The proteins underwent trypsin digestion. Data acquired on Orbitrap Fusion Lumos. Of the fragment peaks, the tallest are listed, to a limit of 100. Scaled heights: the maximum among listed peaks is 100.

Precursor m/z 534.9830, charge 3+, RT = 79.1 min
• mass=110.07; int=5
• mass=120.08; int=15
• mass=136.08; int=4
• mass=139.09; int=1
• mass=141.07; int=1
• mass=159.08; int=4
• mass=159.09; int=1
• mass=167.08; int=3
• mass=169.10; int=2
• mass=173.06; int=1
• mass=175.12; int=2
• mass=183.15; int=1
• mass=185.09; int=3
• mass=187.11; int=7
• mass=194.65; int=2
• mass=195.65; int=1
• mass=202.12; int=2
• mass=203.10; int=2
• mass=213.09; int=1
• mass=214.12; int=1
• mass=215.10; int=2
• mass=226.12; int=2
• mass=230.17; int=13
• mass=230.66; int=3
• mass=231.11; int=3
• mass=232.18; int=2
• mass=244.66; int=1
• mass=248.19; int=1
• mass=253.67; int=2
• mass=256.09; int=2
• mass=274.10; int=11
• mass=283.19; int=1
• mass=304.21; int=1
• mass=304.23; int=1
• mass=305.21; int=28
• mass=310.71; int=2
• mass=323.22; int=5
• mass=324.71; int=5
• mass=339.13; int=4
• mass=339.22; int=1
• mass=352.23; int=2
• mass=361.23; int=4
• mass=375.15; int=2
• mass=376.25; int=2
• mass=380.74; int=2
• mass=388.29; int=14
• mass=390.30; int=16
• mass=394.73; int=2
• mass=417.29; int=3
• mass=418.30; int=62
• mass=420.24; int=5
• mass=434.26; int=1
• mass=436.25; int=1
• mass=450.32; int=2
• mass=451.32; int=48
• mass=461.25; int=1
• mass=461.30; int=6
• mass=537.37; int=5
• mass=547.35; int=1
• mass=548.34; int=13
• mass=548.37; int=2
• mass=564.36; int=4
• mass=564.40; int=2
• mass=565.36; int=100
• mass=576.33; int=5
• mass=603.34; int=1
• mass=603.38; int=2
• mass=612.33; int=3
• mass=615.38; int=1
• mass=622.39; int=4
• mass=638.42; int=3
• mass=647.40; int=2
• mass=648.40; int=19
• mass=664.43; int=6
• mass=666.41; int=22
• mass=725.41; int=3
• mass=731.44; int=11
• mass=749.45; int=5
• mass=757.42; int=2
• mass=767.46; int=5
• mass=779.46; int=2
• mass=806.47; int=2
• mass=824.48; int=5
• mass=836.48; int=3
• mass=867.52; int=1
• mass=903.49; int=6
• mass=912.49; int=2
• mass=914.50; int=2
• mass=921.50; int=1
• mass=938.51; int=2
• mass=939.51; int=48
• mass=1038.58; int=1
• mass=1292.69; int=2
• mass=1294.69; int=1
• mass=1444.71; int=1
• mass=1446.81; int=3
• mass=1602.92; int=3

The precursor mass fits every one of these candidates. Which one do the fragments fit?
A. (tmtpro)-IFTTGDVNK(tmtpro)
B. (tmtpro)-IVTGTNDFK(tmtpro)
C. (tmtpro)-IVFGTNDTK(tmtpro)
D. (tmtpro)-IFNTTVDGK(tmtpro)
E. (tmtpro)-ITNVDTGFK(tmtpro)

Answer: A, (tmtpro)-IFTTGDVNK(tmtpro).

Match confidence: 99%
Interpreted peaks:
565.36 → b2
418.30 → b1
939.51 → b6
451.32 → y1
305.21 → tag ion
666.41 → b3
648.40 → b3-18
390.30 → a1
120.08 → imm. F
548.34 → y2-17
274.10 → int TGD
187.11 → int DV-28
664.43 → y3
749.45 → b4-18
537.37 → a2
767.46 → b4
824.48 → b5
159.08 → int TG
185.09 → int TT-18
638.42 → a3
836.48 → y5
779.46 → y4
647.40 → y3-17
375.15 → int TTGD
203.10 → int TT
806.47 → b5-18
215.10 → int DV
256.09 → int TGD-18
214.12 → int VN
283.19 → y2^2
141.07 → int TG-18
173.06 → int GD
1038.58 → b7
921.50 → b6-18
547.35 → b2-18